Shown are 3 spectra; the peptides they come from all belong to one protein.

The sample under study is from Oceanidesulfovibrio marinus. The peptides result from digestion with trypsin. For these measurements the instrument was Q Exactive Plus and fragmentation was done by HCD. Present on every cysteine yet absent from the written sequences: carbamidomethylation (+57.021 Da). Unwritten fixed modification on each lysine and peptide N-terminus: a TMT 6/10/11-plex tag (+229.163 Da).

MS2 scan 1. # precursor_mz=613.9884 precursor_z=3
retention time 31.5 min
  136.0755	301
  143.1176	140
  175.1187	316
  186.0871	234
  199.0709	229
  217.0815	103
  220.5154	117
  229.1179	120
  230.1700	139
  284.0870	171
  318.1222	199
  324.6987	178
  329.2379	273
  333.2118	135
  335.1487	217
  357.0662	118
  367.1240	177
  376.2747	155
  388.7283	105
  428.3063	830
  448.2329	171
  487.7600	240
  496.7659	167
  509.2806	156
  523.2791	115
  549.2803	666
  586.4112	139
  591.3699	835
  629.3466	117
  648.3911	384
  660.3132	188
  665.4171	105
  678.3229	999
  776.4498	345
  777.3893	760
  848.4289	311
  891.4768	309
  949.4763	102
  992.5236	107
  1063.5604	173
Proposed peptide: VVYGQDTAVETICR
Reliability: confident, 99%
Next best: none
Fragment matches:
m/z 136.08: immonium Y
m/z 175.12: y1
m/z 186.09: int(GQ)
m/z 199.07: int(DT-H2O)
m/z 217.08: int(DT)
m/z 229.12: int(VE)
m/z 230.17: tag ion
m/z 318.12: y2-NH3
m/z 329.24: b1
m/z 335.15: y2
m/z 428.31: b2
m/z 448.23: y3
m/z 549.28: y4
m/z 591.37: b3
m/z 648.39: b4
m/z 660.31: y5-H2O
m/z 678.32: y5
m/z 776.45: b5
m/z 777.39: y6
m/z 848.43: y7
m/z 891.48: b6
m/z 949.48: y8
m/z 992.52: b7
m/z 1063.56: b8

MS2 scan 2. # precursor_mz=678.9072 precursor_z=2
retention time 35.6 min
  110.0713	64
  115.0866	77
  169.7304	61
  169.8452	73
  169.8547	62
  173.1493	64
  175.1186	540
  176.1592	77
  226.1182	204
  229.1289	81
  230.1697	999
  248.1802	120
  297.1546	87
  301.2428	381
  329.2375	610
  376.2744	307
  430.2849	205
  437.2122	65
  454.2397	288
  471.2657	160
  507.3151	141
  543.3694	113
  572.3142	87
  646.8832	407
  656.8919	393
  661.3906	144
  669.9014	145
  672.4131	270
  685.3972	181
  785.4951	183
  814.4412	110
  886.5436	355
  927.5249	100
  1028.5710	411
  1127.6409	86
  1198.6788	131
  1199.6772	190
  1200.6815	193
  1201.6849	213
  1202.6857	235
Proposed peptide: VTLELTPQAR
Reliability: confident, 99%
Next best: none
Fragment matches:
m/z 175.12: y1
m/z 226.12: int(PQ)
m/z 229.13: y2-NH3
m/z 230.17: tag ion
m/z 297.15: int(PQA)
m/z 301.24: a1
m/z 329.24: b1
m/z 430.28: b2
m/z 454.24: y4-NH3
m/z 471.27: y4
m/z 543.37: b3
m/z 572.31: y5
m/z 669.90: prec-H2O²⁺
m/z 672.41: b4
m/z 685.40: y6
m/z 785.50: b5
m/z 814.44: y7
m/z 886.54: b6
m/z 927.52: y8
m/z 1028.57: y9

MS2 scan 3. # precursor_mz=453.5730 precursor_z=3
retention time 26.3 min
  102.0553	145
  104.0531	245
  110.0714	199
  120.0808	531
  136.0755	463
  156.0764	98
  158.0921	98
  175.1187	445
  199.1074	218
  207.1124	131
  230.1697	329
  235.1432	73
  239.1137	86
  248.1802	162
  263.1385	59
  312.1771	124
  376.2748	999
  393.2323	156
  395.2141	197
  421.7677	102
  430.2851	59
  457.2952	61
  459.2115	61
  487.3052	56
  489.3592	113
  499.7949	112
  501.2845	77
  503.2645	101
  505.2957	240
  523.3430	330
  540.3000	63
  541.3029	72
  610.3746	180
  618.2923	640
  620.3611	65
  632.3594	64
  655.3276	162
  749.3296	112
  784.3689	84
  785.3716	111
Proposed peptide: GSEDMSFK
Reliability: confident, 99%
Next best: none
Fragment matches:
m/z 102.06: immonium E
m/z 104.05: immonium M
m/z 120.08: immonium F
m/z 230.17: tag ion
m/z 376.27: y1
m/z 503.26: b3
m/z 523.34: y2
m/z 610.37: y3
m/z 618.29: b4
m/z 749.33: b5

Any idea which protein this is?
ATP-dependent Clp protease ATP-binding subunit ClpA (clpA, A0A6P1ZJ79).

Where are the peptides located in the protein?
VVYGQDTAVETICR (458-471), GSEDMSFK (622-629), VTLELTPQAR (680-689).

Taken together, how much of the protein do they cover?
Coverage by residue: 32 of 778 (4%).